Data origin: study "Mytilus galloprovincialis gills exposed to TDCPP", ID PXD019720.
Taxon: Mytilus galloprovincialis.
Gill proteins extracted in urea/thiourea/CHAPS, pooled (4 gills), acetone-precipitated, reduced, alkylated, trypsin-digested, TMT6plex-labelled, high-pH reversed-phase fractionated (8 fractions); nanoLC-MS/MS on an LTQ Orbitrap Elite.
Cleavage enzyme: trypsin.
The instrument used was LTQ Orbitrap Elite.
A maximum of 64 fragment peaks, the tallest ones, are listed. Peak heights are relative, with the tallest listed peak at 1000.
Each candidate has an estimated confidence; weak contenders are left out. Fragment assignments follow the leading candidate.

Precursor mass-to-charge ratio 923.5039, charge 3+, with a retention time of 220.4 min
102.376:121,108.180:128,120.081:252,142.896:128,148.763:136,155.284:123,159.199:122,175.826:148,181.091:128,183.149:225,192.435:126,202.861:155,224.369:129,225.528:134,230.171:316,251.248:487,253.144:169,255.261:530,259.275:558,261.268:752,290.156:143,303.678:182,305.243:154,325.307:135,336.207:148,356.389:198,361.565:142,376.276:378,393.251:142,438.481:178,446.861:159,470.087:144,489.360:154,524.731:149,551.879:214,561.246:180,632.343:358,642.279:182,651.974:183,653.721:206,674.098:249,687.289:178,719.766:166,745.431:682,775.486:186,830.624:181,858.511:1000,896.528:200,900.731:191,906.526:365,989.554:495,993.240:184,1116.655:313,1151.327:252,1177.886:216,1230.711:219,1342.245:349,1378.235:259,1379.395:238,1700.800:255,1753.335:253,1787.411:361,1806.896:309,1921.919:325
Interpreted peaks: imm F (120.081); cleaved tag (230.171); y1 (376.276); y2 (489.360); b4 (632.343); b5 (745.431); y5 (775.486); b6 (858.511); y6 (906.526); b7 (989.554); y8 (1116.655)
Peptide: [TMT6plex]-DVSTILMVGGFSESPIMQSAIK[TMT6plex]
Probability correct: 90%
Also possible: none
Modifications: a TMT 6/10/11-plex tag on the N-terminus and a TMT 6/10/11-plex tag on K22
Precursor mass error: -0.3 ppm
Intensity explained: 28%
Bond coverage: 9 of 21
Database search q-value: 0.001
From protein: Uncharacterized protein (MGAL_10B071818, A0A8B6D982)
Protein positions: 387-408
Protein's organism: Mytilus galloprovincialis
Measured neutral mass: 2767.490 Da